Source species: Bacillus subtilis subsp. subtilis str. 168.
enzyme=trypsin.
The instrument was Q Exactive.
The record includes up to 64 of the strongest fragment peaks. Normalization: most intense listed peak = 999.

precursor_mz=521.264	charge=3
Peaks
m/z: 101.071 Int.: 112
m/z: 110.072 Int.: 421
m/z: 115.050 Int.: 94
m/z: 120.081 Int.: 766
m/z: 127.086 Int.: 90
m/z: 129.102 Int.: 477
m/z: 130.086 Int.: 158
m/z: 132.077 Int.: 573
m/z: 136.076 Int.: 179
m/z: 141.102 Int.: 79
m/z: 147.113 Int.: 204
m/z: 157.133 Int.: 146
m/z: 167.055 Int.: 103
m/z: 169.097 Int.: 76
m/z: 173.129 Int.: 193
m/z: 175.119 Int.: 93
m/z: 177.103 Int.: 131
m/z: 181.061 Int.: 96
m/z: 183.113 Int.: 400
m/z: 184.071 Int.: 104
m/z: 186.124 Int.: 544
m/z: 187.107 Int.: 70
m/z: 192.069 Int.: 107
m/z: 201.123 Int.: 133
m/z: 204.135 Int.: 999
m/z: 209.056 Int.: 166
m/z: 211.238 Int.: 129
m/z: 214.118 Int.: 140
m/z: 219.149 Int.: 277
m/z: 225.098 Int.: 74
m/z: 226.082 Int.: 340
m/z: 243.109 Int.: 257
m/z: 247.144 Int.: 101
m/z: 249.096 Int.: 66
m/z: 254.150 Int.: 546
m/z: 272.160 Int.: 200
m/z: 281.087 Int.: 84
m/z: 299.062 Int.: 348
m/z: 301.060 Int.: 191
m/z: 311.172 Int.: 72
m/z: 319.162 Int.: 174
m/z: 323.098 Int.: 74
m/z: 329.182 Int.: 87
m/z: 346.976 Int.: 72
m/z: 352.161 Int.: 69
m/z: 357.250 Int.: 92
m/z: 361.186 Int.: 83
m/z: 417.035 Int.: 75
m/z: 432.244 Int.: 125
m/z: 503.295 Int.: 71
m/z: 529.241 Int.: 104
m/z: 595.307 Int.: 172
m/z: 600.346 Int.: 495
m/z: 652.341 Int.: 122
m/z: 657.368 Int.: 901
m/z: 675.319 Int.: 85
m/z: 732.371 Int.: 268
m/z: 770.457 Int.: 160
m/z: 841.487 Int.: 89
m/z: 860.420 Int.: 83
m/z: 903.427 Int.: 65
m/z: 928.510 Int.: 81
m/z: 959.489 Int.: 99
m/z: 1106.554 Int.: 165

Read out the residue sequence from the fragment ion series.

The 3+ precursor ion, m/z 521.264, has neutral mass 1560.770 Da.

The y series goes from the C-terminus, and its starting value is water plus a proton (19.018):
y1 147.113: +128.095 = K
y2 204.135: +57.022 = G
y3 319.162: +115.027 = D
y4 432.244: +113.082 = L/I
y5 595.307: +163.063 = Y
y6 732.371: +137.064 = H
y7 860.420: +128.049 = Q
y8 959.489: +99.069 = V
y9 1106.554: +147.065 = F
MH+ exceeds the last y ion by 455.22, corresponding to an open gap

Combined: {455.22}FVQHYLDGK. These steps give only the mass of each gap. Leu and Ile weigh the same, so both are written L.

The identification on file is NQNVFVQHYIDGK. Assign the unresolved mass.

455.22 Da is NQNV, whose residues add up to 455.213.
Its calculated mass is 1560.768 Da, and the precursor gives 1560.770.

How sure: 99%
Marked peaks:
101.071  immonium Q
110.072  immonium H
120.081  immonium F
129.102  y1-18
130.086  y1-17
136.076  immonium Y
147.113  y1
186.124  y2-18
187.107  y2-17
204.135  y2
225.098  b2-18
226.082  b2-17
243.109  b2
319.162  y3
361.186  int NVF
432.244  y4
529.241  int HYID
595.307  y5
732.371  y6
860.420  y7
959.489  y8
1106.554  y9